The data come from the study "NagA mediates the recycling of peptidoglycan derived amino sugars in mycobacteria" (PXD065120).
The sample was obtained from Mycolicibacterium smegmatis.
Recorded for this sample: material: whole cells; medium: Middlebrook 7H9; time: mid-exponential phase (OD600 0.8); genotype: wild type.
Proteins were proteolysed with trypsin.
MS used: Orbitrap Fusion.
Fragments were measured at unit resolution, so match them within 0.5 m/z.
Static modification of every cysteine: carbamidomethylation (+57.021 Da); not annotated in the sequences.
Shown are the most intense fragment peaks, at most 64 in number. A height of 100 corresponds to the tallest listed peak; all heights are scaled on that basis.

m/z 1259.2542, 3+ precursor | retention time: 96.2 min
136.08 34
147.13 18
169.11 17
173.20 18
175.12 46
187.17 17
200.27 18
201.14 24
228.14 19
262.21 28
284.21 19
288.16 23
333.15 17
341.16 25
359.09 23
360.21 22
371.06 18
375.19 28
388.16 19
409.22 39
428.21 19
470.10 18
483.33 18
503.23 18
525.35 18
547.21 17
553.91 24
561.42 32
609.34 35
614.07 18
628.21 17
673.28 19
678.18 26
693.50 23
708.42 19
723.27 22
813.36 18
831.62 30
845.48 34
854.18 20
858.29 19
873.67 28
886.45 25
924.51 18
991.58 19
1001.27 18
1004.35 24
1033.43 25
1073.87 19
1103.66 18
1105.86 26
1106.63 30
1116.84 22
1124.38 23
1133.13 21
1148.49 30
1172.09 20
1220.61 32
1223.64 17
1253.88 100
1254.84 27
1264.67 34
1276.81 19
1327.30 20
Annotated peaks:
- Imm-Y, 136.08
- b_2, 173.20
- y_1, 175.12
- y_2, 262.21
- b_4, 409.22
- y_5, 561.42
- b_6, 609.34
- y_6, 708.42
- b_8, 723.27
- y_7, 845.48
- b_9, 886.45
- y_9, 1033.43
Top hit: DGVHEAGGYPLEFGTISVSDGISMGHEGMHFSLVSR 90%
Elemental formula: C164H247N45O54S2; Precursor error: +0.0 ppm; Matched intensity: 23%; Bonds covered: 11 of 35; Order not shown by the fragments: D1-G2, V3-H4, E5-A6, P10-E27, G28-M29, S32-V34